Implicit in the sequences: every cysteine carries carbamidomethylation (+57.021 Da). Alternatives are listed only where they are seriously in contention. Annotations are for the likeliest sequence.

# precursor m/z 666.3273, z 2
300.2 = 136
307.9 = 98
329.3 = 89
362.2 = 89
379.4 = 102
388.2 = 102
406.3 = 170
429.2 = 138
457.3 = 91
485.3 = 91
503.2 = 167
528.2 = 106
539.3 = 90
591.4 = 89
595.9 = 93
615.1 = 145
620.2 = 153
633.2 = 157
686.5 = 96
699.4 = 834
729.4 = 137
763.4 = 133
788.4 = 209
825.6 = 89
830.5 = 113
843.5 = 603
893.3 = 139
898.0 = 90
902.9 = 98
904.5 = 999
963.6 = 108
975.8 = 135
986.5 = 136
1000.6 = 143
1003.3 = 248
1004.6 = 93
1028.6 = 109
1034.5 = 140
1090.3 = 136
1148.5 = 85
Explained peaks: y4 = 503.2, y6 +PV = 699.4, y8 +GS = 843.5, y9 +C = 1003.3, y10 +S = 1090.3, b4 = 329.3, b7 +CGS = 633.2, b11 = 1028.6, y4-H2O = 485.3, b6-H2O = 528.2, b7-H2O = 615.1
Candidate: GAISCGSPVQAER, probability 0.99
Modifications: only the fixed ones
Molecular formula: C53H90N18O20S
Theoretical neutral mass: 1330.6299 Da
Precursor mass error: +7.6 ppm
Observed mass: 1330.640 Da
Order not shown by the fragments: G1-I3, G6-S7, P8-V9, Q10-A11, E12-R13

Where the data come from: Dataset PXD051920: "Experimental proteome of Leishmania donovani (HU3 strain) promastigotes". Taxonomy: Leishmania donovani. Recorded for this sample: strain: HU3; material: promastigote cells; time: mid-logarithmic growth phase; medium: RPMI with 10% fetal bovine serum and hemin. Protease for the digest: trypsin. Instrument = LTQ Orbitrap Velos. Fragments were measured at unit resolution, so match them within 0.5 m/z.